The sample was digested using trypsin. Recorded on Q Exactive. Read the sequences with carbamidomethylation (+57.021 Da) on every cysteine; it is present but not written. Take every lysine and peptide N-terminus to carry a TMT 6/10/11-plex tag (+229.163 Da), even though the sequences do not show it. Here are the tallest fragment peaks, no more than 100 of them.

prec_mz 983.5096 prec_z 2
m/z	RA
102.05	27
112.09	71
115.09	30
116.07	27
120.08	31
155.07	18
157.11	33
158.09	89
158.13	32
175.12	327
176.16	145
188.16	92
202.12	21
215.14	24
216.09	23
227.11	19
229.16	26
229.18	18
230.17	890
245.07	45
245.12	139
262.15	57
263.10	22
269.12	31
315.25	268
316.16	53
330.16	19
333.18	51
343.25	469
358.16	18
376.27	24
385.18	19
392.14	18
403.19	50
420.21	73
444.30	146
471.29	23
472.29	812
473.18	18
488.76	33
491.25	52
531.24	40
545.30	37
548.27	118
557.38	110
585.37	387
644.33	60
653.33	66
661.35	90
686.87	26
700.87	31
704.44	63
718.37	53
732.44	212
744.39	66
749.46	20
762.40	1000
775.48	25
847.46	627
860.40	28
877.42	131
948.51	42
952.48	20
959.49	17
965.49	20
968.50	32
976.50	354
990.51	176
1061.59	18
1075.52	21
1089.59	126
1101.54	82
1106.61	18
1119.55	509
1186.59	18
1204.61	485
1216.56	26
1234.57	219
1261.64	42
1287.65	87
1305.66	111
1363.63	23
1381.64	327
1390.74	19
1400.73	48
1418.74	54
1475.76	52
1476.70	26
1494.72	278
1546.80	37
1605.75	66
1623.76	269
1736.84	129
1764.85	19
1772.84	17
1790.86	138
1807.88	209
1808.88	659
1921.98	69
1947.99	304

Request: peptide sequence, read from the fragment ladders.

The precursor sits at m/z 983.5096 with charge 2+, so the neutral mass is 1965.005 Da.

y fragments, read from the C-terminus, starting with one water and one proton (19.018):
y1 175.12: +156.10 = R
y2 262.15: +87.03 = S
y3 333.18: +71.03 = A
y4 420.21: +87.03 = S
y5 491.25: +71.04 = A
y6 548.27: +57.02 = G
y7 661.35: +113.08 = L/I
y8 762.40: +101.05 = T
y9 877.42: +115.02 = D
y10 990.51: +113.09 = L/I
y11 1119.55: +129.04 = E
y12 1234.57: +115.02 = D
y13 1381.64: +147.07 = F
y14 1494.72: +113.08 = L/I
y15 1623.76: +129.04 = E
Between the last y ion and the whole peptide (MH+): 342.25 = L/I with the terminal +229.16

b series read N-terminus first; origin at a proton (1.007):
b1 343.25: +342.24 = L/I with the terminal +229.16
b2 472.29: +129.04 = E
b3 585.37: +113.08 = L/I
b4 732.44: +147.07 = F
b5 847.46: +115.02 = D
b6 976.50: +129.04 = E
b7 1089.59: +113.09 = L/I
b8 1204.61: +115.02 = D
b9 1305.66: +101.05 = T
b10 1418.74: +113.08 = L/I
b11 1475.76: +57.02 = G
b12 1546.80: +71.04 = A

This spectrum was matched to LELFDELDTLGASASR, which has a computed mass of 1965.026 Da. The steps do not tell L from I, so the letters chosen there are not shown by the ladders.

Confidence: high, 90%
Peaks accounted for: 102.05 E immonium | 112.09 R-NH3 immonium | 120.08 F immonium | 157.11 y1-H2O | 158.09 y1-NH3 | 175.12 y1 | 215.14 int. TL | 216.09 int. GAS | 230.17 whole tag | 245.07 int. DE | 245.12 y2-NH3 | 262.15 y2 | 263.10 int. FD | 315.25 a1 | 316.16 y3-NH3 | 330.16 int. LDT | 333.18 y3 | 343.25 b1 | 358.16 int. DEL | 392.14 int. FDE | 403.19 y4-NH3 | 420.21 y4 | 444.30 a2 | 472.29 b2 | 473.18 int. DELD | 491.25 y5 | 531.24 y6-NH3 | 548.27 y6 | 557.38 a3 | 585.37 b3 | 644.33 y7-NH3 | 661.35 y7 | 704.44 a4 | 732.44 b4 | 744.39 y8-H2O | 762.40 y8 | 847.46 b5 | 860.40 y9-NH3 | 877.42 y9 | 948.51 a6 | 976.50 b6 | 990.51 y10 | 1061.59 a7 | 1089.59 b7 | 1101.54 y11-H2O | 1119.55 y11 | 1186.59 b8-H2O | 1204.61 b8 | 1216.56 y12-H2O | 1234.57 y12 | 1287.65 b9-H2O | 1305.66 b9 | 1363.63 y13-H2O | 1381.64 y13 | 1390.74 a10 | 1400.73 b10-H2O | 1418.74 b10 | 1475.76 b11 | 1476.70 y14-H2O | 1494.72 y14 | 1546.80 b12 | 1605.75 y15-H2O | 1623.76 y15